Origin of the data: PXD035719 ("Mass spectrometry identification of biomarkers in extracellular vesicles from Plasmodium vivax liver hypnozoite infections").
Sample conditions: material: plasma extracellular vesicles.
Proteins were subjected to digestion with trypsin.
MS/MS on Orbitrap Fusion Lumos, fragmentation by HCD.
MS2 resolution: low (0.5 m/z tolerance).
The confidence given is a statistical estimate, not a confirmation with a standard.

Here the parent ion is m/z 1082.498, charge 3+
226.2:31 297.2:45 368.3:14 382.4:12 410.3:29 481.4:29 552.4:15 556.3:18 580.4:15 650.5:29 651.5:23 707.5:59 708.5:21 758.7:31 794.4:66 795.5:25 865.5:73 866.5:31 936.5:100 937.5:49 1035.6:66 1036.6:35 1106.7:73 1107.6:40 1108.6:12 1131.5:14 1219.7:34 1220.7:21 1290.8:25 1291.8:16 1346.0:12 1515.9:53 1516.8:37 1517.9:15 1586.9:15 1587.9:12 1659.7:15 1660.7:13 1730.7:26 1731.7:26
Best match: FC[Trioxidation]QEFQHYPAM[Oxidation]GGVAPQALAVAASGPGSSFR (35%)
Assignments:
936.5,y10
1106.7,y12
865.5,y9
794.4,y8
1035.6,y11
707.5,y7
1515.9,y16
937.5,y10+i
1107.6,y12+i
1516.8,y16+i
1036.6,y11+i
1219.7,y13
758.7,y16²⁺
866.5,y9+i
650.5,y6 or b10²⁺
1730.7,b15
1731.7,b15+i
795.5,y8+i
1290.8,y14
708.5,y7+i
1220.7,y13+i
556.3,b4
1291.8,y14+i
1586.9,y17
1659.7,b14
1131.5,b8
1660.7,b14+i
1346.0,y27²⁺
1587.9,y17+i